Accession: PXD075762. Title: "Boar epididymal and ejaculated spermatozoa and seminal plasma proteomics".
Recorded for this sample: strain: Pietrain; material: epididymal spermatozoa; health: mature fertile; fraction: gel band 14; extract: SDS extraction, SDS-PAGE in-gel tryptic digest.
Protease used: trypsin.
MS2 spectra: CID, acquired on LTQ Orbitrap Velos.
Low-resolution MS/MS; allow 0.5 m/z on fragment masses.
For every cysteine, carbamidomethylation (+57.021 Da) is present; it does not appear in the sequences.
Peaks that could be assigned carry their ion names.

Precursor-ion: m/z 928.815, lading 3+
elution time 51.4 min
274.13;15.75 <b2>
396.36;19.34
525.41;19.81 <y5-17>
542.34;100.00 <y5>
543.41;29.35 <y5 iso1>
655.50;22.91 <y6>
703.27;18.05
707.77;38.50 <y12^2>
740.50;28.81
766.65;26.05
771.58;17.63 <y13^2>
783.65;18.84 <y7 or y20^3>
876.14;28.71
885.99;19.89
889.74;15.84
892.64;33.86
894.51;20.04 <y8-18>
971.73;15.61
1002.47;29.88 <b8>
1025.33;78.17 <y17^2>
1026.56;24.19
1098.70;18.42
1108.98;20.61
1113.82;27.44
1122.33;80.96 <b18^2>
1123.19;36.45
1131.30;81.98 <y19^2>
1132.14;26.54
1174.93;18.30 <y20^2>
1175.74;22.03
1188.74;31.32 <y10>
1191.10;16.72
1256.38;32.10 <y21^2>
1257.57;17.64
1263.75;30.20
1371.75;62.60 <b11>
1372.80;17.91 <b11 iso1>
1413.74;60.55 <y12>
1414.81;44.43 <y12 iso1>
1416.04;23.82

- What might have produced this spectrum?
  {"LCYSPDHEKLKPQYLEQLPGQLK": "99%"}